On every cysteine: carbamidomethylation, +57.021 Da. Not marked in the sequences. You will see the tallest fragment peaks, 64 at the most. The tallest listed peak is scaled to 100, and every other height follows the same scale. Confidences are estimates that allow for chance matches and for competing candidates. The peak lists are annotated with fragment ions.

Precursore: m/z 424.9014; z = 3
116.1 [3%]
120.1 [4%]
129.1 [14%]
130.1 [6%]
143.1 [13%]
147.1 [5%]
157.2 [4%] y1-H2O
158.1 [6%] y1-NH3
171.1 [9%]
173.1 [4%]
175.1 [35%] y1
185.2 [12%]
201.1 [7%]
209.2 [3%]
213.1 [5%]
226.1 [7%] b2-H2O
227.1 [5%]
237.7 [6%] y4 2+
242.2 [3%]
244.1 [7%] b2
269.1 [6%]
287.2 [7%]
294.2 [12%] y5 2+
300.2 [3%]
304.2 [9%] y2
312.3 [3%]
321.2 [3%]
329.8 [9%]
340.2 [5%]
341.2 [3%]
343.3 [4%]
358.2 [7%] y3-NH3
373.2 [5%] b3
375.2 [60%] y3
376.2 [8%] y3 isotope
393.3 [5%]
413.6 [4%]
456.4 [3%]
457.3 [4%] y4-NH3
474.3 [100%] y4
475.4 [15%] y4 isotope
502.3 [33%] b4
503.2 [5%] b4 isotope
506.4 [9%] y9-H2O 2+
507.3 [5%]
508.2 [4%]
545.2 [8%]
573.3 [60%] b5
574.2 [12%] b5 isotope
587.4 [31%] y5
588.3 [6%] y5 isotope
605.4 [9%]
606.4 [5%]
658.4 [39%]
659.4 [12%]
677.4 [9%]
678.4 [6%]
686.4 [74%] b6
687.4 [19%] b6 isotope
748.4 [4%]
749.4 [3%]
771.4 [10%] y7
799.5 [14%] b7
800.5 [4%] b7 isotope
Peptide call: SREEALIVAER
Assignment confidence: very high
Next best: -
PTMs: none
Chemical formula: C53H93N17O19
Error: -0.8 ppm
Matched intensity: 69%
Bonds covered: 9 of 10
Protein match: Carbamoyl phosphate synthase large chain (carB, A0A7Y7QRS0)
Residues whose order the peaks leave open: S1-R2

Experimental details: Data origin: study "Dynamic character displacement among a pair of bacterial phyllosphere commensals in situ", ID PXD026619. Species listed for the study: Rhizobium sp. Leaf68 and Sphingomonas sp. Leaf257. The protease here was trypsin. Fragmentation: HCD; instrument: Orbitrap Fusion. Fragment m/z values are accurate only to about 0.5.